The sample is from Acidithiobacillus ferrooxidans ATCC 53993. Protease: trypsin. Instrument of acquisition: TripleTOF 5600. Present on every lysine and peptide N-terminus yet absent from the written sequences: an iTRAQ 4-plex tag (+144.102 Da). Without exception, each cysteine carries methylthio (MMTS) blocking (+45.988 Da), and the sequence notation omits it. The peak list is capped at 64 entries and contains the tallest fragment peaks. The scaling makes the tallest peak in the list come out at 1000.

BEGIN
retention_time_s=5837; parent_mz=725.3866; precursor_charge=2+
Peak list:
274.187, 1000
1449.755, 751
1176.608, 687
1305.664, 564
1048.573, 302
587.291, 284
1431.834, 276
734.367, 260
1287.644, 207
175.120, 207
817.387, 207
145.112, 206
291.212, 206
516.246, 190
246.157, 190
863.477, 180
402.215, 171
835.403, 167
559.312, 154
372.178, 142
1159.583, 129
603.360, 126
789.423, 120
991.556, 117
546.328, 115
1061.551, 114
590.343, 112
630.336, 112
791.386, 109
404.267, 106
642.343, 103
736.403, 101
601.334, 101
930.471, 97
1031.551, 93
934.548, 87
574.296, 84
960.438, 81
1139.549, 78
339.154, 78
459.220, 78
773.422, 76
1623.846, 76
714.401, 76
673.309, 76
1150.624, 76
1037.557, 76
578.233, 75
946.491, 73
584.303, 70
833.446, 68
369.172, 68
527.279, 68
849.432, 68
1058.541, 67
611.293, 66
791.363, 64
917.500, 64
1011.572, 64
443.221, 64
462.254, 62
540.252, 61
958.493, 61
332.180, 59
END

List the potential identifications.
{"EQGGAFTLIDVR": "secure, 99%"}

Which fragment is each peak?
y1 at 175.120 | a1 at 246.157 | y2 at 274.187 | b2 at 402.215 | b4 at 516.246 | b5 at 587.291 | b6 at 734.367 | b7-H2O at 817.387 | b7 at 835.403 | y8-NH3 at 917.500 | b8-H2O at 930.471 | y8 at 934.548 | y9 at 991.556 | y10-NH3 at 1031.551 | y10 at 1048.573 | b10-NH3 at 1159.583 | b10 at 1176.608

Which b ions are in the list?
b2, b4, b5, b6, b7 and b10.

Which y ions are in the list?
y1, y2, y8, y9 and y10.